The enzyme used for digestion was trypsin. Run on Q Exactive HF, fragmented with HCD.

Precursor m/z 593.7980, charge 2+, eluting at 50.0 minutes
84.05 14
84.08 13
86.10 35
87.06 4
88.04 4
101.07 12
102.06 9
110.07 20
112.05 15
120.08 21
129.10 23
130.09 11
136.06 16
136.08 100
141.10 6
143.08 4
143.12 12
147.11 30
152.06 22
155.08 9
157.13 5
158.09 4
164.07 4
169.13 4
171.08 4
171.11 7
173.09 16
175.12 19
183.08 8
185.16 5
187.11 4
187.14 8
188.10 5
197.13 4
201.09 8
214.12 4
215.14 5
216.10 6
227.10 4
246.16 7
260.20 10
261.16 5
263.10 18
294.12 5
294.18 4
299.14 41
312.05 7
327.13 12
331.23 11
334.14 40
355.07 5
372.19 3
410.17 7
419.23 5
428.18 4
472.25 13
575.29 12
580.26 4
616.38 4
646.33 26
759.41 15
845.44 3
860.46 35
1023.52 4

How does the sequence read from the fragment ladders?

Precursor: m/z 593.7980; charge: 2+; neutral mass: 1185.581 Da.

From a start of water plus a proton (19.018), the y ions read from the C-terminal end:
y1 175.12: +156.10 = R
y 575.29: +400.17 = a stretch of undetermined residues
y 646.33: +71.04 = A
y 759.41: +113.08 = L/I
y 860.46: +101.05 = T
y 1023.52: +163.06 = Y
From the final y ion to the full peptide (MH+): 163.07 = Y

Start at 1.007 (a proton) and follow the b series from the N-terminus:
b2 327.13: +326.12 = a mass that would fit Y + Y
b3 428.18: +101.05 = T

The steps fix YYTLA<400.17>R, where a mass stands for residues that they leave open. L stands for leucine or isoleucine, which have the same mass.

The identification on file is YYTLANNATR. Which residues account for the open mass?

400.17: NNAT, 400.171 by calculation
Calculated mass 1185.578 Da; observed 1185.581 Da.

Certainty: 99%
Fragment assignments:
| m/z | ion |
|---|---|
| 86.10 | imm L/I |
| 87.06 | imm N |
| 136.08 | imm Y |
| 158.09 | y1-17 |
| 175.12 | y1 |
| 299.14 | a2 |
| 327.13 | b2 |
| 410.17 | b3-18 |
| 428.18 | b3 |
| 575.29 | y5 |
| 646.33 | y6 |
| 759.41 | y7 |
| 860.46 | y8 |
| 1023.52 | y9 |